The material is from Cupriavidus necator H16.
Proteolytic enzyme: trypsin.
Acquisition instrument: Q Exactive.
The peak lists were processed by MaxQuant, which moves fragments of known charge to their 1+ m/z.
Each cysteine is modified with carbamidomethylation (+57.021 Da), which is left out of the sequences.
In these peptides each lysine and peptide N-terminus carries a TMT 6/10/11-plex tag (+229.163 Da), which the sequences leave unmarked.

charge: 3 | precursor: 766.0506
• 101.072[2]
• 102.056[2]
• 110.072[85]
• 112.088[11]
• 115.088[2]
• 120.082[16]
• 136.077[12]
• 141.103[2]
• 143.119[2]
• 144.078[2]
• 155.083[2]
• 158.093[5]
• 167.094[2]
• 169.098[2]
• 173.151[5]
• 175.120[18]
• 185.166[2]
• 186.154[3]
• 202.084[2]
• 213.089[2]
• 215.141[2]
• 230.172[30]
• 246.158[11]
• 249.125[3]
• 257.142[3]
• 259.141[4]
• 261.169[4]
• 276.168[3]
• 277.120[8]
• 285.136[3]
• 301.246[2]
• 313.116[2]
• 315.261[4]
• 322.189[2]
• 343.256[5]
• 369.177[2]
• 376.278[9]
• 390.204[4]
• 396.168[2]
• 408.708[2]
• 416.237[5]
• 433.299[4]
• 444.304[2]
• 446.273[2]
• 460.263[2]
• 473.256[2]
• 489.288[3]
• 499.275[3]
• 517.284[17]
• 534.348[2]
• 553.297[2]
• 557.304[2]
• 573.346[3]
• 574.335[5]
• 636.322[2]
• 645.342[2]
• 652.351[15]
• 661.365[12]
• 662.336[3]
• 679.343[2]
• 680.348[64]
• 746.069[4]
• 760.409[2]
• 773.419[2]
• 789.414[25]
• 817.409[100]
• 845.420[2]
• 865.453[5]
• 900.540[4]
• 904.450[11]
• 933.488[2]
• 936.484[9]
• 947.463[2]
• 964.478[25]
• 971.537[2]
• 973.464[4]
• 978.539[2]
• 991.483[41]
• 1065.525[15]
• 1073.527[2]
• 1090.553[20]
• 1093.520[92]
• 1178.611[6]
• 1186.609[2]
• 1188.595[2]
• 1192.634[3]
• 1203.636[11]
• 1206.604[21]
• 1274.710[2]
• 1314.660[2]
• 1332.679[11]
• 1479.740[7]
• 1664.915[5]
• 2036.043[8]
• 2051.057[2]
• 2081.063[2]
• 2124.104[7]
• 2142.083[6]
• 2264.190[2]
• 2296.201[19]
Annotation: {"102.056": "Imm-E", "110.072": "Imm-H", "112.088": "Imm-R-17", "120.082": "Imm-F", "136.077": "Imm-Y", "158.093": "y1-17", "175.120": "y1", "202.084": "internal SN", "215.141": "internal IT", "230.172": "whole tag", "249.125": "internal FE-28", "257.142": "internal HF-28", "259.141": "y2-17", "276.168": "y2", "277.120": "internal FE", "285.136": "internal HF", "390.204": "internal FEL", "416.237": "b2", "446.273": "y4", "489.288": "a3", "499.275": "b3-18", "517.284": "b3", "557.304": "y6-17", "574.335": "y6", "652.351": "a4", "661.365": "y7", "662.336": "b4-18", "680.348": "b4", "789.414": "a5", "817.409": "b5", "904.450": "y9", "936.484": "a6", "964.478": "b6", "991.483": "y10", "1065.525": "a7", "1073.527": "y11-17", "1090.553": "y11", "1093.520": "b7", "1178.611": "a8", "1186.609": "y12-17", "1188.595": "b8-18", "1203.636": "y12", "1206.604": "b8", "1314.660": "y13-18", "1332.679": "y13", "1479.740": "y14"}
Peptide call: GETYHFELVSNESGAGITR
Estimated confidence: 0.99
Mods: only the fixed ones; Intensity explained: 81%; Backbone bonds with an ion: 14 of 18; Source protein: 6,7-dimethyl-8-ribityllumazine synthase (ribH, Q0K7T9); Position in protein: 86-104; Protein's organism: Cupriavidus necator